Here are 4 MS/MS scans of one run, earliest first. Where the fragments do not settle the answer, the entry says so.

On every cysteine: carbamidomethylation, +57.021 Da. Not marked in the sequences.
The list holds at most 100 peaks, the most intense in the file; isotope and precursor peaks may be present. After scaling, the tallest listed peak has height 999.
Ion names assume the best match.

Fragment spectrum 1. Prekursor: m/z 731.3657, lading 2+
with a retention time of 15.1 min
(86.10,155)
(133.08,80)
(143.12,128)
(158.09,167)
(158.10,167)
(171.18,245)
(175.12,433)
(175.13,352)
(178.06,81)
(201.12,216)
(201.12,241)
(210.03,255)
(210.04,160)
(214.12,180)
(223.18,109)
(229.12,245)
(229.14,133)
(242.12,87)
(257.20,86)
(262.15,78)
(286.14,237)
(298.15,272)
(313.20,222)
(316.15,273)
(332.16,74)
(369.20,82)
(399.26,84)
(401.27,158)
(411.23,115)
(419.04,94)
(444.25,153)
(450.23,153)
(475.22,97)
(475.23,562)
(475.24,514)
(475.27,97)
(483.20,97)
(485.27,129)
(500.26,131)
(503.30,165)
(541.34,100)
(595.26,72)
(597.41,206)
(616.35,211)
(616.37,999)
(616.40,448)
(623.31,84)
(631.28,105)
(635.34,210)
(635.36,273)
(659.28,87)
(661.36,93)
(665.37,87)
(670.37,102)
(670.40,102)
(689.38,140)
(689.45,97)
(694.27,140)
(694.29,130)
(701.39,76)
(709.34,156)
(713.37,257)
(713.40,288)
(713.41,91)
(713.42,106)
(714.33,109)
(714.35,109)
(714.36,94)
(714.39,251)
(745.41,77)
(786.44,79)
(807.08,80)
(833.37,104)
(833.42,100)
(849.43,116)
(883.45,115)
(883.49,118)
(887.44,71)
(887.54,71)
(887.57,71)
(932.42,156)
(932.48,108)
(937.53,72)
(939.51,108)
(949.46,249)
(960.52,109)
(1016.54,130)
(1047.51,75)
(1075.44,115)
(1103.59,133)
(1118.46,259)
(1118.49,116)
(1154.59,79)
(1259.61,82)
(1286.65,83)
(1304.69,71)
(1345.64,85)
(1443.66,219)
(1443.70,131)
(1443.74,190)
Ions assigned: 158.09 = y1-NH3, 175.12 = y1, 214.12 = b3, 262.15 = y2, 332.16 = y3-NH3, 450.23 = y4, 475.24 = y8 2+, 694.29 = y6, 833.37 = y7-NH3, 883.45 = b9, 932.42 = y8-NH3, 949.46 = y8, 1118.49 = y10-NH3, 1345.64 = y13-NH3
Call: VGGIADVRDETSSR - probable, 90%
Modifications: none
Chemical formula: C58H100N20O24
Monoisotopic mass: 1460.7219 Da
Precursor mass error: -3.5 ppm

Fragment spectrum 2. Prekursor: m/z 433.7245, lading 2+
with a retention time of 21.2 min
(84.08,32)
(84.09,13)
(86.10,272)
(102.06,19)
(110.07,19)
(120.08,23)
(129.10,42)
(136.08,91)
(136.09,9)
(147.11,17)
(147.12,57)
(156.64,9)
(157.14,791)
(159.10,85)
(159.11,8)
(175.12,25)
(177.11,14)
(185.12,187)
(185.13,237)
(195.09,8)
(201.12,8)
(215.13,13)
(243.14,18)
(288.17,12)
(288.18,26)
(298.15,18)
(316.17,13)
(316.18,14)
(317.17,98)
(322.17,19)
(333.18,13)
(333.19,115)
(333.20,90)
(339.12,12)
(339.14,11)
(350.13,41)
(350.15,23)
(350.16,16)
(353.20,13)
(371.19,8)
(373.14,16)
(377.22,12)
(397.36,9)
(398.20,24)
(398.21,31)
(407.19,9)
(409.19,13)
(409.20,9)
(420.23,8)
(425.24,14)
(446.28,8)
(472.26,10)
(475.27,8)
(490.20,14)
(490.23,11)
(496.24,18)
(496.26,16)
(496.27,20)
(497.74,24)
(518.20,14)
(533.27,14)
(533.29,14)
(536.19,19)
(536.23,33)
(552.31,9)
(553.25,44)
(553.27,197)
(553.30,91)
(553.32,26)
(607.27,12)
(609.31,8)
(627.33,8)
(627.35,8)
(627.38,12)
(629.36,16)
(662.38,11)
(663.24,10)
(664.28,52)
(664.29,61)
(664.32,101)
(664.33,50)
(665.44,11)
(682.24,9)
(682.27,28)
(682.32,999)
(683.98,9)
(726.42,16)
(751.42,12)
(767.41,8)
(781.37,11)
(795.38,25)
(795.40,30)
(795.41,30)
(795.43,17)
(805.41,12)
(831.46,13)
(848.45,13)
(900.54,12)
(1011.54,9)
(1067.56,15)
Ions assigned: 86.10 = imm. L/I, 147.12 = y1, 157.14 = a2, 185.12 = b2, 316.17 = y2-NH3, 333.19 = y2, 350.13 = internal EGY, 350.15 = internal YW, 371.19 = b4, 398.20 = y6 2+, 496.26 = y3, 553.27 = y4, 664.32 = y5-H2O, 682.32 = y5, 795.40 = y6
Call: AIEGYWK - confident, 99%
Modifications: none
Chemical formula: C42H59N9O11
Monoisotopic mass: 865.4334 Da
Precursor mass error: +1.2 ppm

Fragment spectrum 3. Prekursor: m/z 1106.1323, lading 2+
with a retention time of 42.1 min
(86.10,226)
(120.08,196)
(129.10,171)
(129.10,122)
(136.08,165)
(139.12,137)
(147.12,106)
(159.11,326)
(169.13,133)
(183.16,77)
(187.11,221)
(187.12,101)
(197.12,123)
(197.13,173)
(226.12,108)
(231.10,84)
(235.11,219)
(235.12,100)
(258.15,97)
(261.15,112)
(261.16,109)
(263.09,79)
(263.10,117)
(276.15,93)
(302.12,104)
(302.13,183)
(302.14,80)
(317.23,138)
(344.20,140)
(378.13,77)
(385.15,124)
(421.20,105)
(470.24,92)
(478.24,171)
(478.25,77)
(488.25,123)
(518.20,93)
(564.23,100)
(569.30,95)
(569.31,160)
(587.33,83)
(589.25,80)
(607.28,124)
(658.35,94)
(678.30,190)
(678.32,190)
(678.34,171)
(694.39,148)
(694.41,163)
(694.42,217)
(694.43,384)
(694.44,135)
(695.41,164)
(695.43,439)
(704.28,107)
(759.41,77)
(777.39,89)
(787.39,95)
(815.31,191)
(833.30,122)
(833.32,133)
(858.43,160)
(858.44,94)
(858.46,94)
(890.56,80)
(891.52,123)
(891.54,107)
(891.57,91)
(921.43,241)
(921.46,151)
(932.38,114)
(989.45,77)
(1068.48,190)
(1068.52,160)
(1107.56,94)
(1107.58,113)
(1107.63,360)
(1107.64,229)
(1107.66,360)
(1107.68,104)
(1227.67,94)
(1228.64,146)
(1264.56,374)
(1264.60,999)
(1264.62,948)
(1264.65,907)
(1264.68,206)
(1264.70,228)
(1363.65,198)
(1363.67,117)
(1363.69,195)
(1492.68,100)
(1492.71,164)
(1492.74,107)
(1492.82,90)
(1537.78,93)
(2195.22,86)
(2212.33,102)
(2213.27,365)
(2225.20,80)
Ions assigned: 86.10 = imm. L/I, 261.15 = y2, 694.42 = b6, 890.56 = b8, 891.57 = b8 iso1, 1227.67 = b11
Call: RPVIIDPVYSSPLVTSLINK - possible, 60%

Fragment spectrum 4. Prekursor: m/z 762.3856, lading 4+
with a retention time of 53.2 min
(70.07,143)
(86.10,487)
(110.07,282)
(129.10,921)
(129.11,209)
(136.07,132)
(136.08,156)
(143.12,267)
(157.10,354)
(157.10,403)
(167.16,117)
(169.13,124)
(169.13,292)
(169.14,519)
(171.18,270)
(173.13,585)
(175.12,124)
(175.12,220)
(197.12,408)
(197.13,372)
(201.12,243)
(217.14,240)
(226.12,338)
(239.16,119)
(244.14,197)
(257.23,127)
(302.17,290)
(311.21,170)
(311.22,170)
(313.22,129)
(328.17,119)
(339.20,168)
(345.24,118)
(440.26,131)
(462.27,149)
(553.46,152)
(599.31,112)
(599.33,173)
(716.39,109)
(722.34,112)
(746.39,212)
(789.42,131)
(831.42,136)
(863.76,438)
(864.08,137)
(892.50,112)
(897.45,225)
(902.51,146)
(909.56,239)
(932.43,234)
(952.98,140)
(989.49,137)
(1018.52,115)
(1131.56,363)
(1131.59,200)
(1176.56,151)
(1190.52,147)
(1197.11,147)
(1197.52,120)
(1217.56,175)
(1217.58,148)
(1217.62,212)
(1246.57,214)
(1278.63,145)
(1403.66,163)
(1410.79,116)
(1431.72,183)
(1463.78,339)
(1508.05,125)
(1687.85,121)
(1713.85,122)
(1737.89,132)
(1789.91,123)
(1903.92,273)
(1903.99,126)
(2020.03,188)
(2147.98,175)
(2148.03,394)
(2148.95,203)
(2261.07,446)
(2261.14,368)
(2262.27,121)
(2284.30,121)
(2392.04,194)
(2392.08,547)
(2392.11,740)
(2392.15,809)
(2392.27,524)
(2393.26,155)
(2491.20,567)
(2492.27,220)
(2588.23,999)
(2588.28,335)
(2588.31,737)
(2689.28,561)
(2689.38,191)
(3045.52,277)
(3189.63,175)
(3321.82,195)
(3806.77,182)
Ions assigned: 70.07 = imm. P, 86.10 = imm. L/I, 110.07 = imm. H, 129.10 = a2, 157.10 = b2, 175.12 = y1, 226.12 = b3-H2O, 302.17 = internal SIT, 328.17 = internal PVM, 339.20 = b4-H2O, 440.26 = b5-H2O, 462.27 = y4, 599.33 = y5, 746.39 = y6, 831.42 = y21 3+, 863.76 = y22 3+, 897.45 = y23 3+, 952.98 = y16 2+, 989.49 = y8, 1131.56 = y19 2+, 1217.58 = y10, 2492.27 = y21
Call: GVSITPVMIEDVLRGFDEVNEFHSSIR - probable, 90%
Modifications: none
Chemical formula: C134H212N36O43S
Monoisotopic mass: 3045.5230 Da
Precursor mass error: -3.2 ppm

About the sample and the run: The sample was sourced from Streptomyces globisporus. Experimental condition: material: mycelium; setting: rhizosphere isolate of wild medicinal plants; medium: ISP-4 broth; time: 3 days growth; extract: intracellular proteins, tryptic digest. The proteins had been digested by trypsin. What were the spectra measured on? TripleTOF 5600.